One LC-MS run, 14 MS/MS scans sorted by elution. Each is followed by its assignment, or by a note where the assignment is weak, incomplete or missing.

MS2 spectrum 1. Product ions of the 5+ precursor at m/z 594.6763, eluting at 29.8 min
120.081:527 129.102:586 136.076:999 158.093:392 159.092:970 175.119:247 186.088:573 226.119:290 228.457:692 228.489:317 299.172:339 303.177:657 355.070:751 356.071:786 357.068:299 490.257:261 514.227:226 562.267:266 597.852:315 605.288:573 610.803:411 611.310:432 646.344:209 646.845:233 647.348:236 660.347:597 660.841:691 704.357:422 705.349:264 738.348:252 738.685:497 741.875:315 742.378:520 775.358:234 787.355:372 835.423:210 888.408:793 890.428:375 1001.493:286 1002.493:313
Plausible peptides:
- QSTGSAPQGPAYHGVNRTDEM[+15.9949]LHTDQR: 60%
Fragment matches:
136.076  Imm-Y
158.093  y1-NH3
175.119  y1
303.177  y2
514.227  b6-H2O
738.348  y19^3
738.685  y19^3 13C

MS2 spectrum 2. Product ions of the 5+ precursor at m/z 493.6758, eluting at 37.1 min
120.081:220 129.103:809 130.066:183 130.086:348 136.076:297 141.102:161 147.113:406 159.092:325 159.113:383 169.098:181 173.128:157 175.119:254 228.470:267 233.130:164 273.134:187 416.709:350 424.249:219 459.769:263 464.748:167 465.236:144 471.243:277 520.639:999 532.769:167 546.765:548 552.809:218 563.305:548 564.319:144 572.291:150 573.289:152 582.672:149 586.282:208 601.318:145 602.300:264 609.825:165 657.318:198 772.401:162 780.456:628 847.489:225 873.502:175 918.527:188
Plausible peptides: no peptide assigned

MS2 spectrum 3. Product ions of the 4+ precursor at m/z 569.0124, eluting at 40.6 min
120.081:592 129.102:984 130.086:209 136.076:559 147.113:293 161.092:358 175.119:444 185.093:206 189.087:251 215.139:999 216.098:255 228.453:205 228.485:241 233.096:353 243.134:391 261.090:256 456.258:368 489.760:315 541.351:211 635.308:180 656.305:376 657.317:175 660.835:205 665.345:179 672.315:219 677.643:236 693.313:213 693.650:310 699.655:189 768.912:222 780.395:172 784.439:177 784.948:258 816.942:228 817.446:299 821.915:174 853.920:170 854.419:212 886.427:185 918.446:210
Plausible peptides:
- LEMEM[+15.9949]EAARHEHQVM[+15.9949]LMR: 20%
- LEM[+15.9949]EMEAARHEHQVM[+15.9949]LMR: 15%
- LEMEM[+15.9949]EAARHEHQVMLM[+15.9949]R: 10%
- LEM[+15.9949]EMEAARHEHQVMLM[+15.9949]R: 5%
Localization is not certain.
Fragment matches for the leading candidate:
175.119  y1
215.139  a2
243.134  b2
665.345  y5
677.643  y16^3

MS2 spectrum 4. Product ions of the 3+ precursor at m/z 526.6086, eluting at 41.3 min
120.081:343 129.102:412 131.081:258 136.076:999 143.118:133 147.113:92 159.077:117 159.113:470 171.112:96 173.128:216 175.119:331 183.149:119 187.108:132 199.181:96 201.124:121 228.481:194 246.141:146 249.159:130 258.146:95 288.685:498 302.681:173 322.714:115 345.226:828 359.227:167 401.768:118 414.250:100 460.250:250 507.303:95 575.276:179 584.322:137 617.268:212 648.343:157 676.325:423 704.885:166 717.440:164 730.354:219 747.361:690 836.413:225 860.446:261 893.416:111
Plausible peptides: unidentified

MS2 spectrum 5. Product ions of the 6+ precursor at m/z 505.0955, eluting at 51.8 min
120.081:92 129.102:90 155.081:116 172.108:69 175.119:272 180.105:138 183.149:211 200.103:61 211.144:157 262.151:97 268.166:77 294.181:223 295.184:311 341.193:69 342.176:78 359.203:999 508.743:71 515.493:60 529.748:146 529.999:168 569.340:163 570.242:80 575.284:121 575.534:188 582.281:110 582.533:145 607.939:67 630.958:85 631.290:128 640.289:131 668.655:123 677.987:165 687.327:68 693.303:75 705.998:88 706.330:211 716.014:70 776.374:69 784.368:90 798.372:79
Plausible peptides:
- QAILGEHPSSFRHDGYGSHGPLLPLPSR: 60%
Fragment matches:
120.081  Imm-F
172.108  a2
175.119  y1
180.105  y3^2
200.103  b2
262.151  y2
268.166  internal-GPL
341.193  y3-H2O
342.176  y3-NH3
359.203  y3
569.340  y5
575.284  b11-H2O^2

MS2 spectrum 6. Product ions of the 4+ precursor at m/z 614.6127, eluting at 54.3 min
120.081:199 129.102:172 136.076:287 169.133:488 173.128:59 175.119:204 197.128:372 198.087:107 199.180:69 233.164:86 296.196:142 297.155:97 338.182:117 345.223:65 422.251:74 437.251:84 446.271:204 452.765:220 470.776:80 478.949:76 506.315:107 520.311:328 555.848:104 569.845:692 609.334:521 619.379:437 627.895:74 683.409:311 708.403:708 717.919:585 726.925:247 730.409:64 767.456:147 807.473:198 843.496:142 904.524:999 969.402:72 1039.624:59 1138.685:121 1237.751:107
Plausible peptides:
- LSHVHRIPVVVQSVPVVYTAVR: 99%
Calculated monoisotopic mass: 2454.4223 Da
Protein's organism: Homo sapiens
Order taken from the database: L1-H3, H5-R6, A20-V21
Fragment matches:
136.076  Imm-Y
169.133  internal-PV-CO
173.128  a2
175.119  y1
197.128  internal-PV
296.196  internal-PVV
338.182  b3
345.223  y3
422.251  b7^2
437.251  b4
446.271  y4
452.765  y8^2
470.776  b8^2
520.311  b9^2
569.845  b10^2
609.334  y5
619.379  b11^2
683.409  b12^2
708.403  y6
717.919  b13-H2O^2
726.925  b13^2
730.409  b6
767.456  b14-H2O^2
807.473  y7
843.496  b7
904.524  y8
1039.624  b9
1138.685  b10
1237.751  b11

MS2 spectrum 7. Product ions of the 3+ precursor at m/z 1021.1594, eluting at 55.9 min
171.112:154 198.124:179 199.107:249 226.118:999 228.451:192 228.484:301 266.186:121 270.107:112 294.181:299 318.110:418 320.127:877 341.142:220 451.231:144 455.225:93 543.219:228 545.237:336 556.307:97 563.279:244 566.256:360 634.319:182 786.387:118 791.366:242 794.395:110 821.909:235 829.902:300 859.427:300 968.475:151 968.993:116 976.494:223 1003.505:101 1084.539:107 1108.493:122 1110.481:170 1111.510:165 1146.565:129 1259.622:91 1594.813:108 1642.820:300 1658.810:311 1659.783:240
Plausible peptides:
- TPAQLAGHM[+15.9949]QTHLGGAAPPVPGDAPQPQPTC: 90%
Calculated monoisotopic mass: 3060.4546 Da
Protein's organism: Homo sapiens
Order taken from the database: T1-P2, A3-L13, G14-A16, P18-V20, P21-A24, P25-Q26, P27-Q28, P29-C31
Fragment matches:
171.112  a2
199.107  b2
270.107  internal-PGD
294.181  internal-PPV
320.127  y3
341.142  internal-PGDA
451.231  internal-PQPQ
545.237  y5
563.279  internal-PPVPGD
566.256  internal-PGDAPQ
794.395  b16^2
829.902  b17^2
976.494  b20^2
1110.481  y11
1146.565  b24^2
1594.813  b17-CH4SO
1658.810  b17
1659.783  y18

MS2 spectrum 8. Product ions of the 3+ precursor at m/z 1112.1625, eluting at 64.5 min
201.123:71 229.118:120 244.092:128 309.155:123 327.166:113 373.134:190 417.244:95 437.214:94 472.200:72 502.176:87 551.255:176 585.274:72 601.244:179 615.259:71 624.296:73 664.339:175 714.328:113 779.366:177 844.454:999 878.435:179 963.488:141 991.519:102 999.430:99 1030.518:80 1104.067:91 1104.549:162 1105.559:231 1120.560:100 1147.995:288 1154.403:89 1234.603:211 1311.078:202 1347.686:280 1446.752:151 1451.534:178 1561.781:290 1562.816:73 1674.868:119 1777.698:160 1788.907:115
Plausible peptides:
- VEDQELPTQPEAPDEHQDMDADPGGPEFLK: 90%
Calculated monoisotopic mass: 3333.4619 Da
Protein's organism: Homo sapiens
Order taken from the database: V1-E2, D3-Q4, P7-Q9, P10-A12, P13-D20, A21-D22, P23-K30
Fragment matches:
201.123  a2
229.118  b2
309.155  internal-PGGP
327.166  internal-PTQ
373.134  internal-EDQ
472.200  b4
502.176  internal-EDQE
601.244  b5
624.296  internal-PTQPEA
714.328  b6
844.454  y8
999.430  y18^2
1030.518  y10
1147.995  y21^2
1311.078  y24^2

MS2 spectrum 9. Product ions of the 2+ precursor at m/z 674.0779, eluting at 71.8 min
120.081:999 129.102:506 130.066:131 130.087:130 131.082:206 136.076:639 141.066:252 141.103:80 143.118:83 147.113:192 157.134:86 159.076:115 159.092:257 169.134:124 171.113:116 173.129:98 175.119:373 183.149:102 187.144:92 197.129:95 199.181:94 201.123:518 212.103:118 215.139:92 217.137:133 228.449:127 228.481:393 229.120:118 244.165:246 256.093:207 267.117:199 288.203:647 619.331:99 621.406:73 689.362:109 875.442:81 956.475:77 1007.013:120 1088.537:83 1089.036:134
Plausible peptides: no reliable match

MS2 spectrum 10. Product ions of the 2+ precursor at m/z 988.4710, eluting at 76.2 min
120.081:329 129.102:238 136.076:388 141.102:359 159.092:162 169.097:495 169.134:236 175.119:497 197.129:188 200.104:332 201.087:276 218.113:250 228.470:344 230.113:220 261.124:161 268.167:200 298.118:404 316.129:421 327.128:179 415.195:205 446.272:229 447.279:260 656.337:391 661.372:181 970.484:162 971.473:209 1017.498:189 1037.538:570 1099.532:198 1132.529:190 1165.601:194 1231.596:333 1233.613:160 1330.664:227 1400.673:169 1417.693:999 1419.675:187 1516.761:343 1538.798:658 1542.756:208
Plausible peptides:
- STNATNSNVKDVGAEEPSR: 30%
Fragment matches:
175.119  y1
1017.498  b10
1132.529  b11
1231.596  b12

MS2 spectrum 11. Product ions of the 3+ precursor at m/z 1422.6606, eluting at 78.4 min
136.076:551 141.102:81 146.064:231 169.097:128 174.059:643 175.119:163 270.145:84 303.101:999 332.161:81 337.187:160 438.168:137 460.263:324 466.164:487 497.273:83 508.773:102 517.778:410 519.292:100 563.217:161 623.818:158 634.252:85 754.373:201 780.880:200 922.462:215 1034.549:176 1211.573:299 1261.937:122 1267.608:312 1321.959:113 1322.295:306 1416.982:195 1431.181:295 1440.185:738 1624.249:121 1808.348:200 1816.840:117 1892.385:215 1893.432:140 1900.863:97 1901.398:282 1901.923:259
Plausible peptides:
- [+42.0106]-MEYPAPATVQAADGGAAGPYSSSELLEGQEPDGVRFDRER: 90%
Calculated monoisotopic mass: 4264.9607 Da
Protein's organism: Homo sapiens
Order taken from the database: P6-D13, G14-E27, G28-E30, P31-D32, G33-D37, R38-E39
Fragment matches:
136.076  Imm-Y
141.102  internal-PA-CO
146.064  a1
169.097  internal-PA
174.059  b1
175.119  y1
270.145  internal-PAT
303.101  b2
332.161  internal-YPA
337.187  internal-PAPA
438.168  a3
460.263  y3
466.164  b3
497.273  internal-PATVQ
508.773  y8-H2O^2
517.778  y8^2
563.217  b4
623.818  y10^2
634.252  b5
780.880  y13^2
1034.549  y8
1267.608  y37^3
1321.959  y38^3
1322.295  y38^3 13C
1416.982  precursor-NH3^3
1431.181  y27-H2O^2
1440.185  y27^2
1624.249  y31-NH3^2
1808.348  y35-NH3^2
1892.385  y37-NH3^2

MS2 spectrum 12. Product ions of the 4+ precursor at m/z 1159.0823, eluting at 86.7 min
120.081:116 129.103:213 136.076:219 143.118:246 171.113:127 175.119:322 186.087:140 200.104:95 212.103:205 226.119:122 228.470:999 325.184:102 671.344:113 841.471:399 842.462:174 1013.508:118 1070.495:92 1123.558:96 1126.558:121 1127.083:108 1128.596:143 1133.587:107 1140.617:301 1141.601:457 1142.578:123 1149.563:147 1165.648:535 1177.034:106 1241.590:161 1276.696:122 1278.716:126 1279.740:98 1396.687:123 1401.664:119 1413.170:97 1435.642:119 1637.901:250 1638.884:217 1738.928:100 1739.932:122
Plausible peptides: unknown

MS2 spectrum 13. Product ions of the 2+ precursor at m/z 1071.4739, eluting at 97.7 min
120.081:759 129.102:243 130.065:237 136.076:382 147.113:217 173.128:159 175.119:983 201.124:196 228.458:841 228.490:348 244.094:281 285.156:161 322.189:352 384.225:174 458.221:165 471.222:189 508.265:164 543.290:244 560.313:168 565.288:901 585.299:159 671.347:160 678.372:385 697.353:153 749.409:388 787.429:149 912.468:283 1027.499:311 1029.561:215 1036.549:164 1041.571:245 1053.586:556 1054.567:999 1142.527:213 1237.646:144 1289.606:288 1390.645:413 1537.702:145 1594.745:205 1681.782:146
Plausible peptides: none found

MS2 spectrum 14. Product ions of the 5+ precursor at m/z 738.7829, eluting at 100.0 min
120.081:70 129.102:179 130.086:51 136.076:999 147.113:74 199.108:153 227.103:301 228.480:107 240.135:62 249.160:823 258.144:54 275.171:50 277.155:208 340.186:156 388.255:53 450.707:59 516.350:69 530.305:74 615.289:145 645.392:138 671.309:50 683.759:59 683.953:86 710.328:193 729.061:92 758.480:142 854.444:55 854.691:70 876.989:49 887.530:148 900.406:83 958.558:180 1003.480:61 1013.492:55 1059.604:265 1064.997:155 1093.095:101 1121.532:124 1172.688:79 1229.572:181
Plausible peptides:
- YLPELMAEKDSLDPSFTHAMQLLTAEIEKIQK: 90%
Calculated monoisotopic mass: 3688.8732 Da
Protein's organism: Homo sapiens
Order taken from the database: Y1-L2, P3-D13, P14-T17, H18-L22, A25-E26
Fragment matches:
120.081  Imm-F
129.102  y1-H2O
130.086  y1-NH3
136.076  Imm-Y
147.113  y1
199.108  internal-PE-CO
227.103  internal-PE
249.160  a2
258.144  y2-NH3
275.171  y2
277.155  b2
340.186  internal-LPE
388.255  y3
516.350  y4
530.305  y9^2
645.392  y5
671.309  internal-PELMAE
729.061  y19^3
758.480  y6
876.989  y15^2
958.558  y8
1059.604  y9
1064.997  b19-NH3^2
1093.095  y19^2
1172.688  y10

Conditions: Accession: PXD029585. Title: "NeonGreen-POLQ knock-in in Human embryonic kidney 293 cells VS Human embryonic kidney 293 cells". The material is from Homo sapiens. Pull-down of endogenously NeonGreen-tagged DNA polymerase theta (Polθ) from nuclear extracts of HEK-293T knock-in cells to identify its binding partners, compared with the same beads incubated in extracts of untagged parental HEK cells. The study addresses how Polθ repairs DNA double-strand breaks in mitosis and interacts with homologous recombination proteins; three independent experiments were analysed. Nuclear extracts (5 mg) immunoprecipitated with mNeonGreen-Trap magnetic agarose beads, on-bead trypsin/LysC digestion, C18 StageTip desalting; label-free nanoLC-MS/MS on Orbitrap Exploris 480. Sample details: strain: HEK-293T; material: nuclear extract; extract: mNeonGreen-Trap immunoprecipitation. Peptides were produced with trypsin as the protease. MS2 spectra: HCD, acquired on Orbitrap Exploris 480.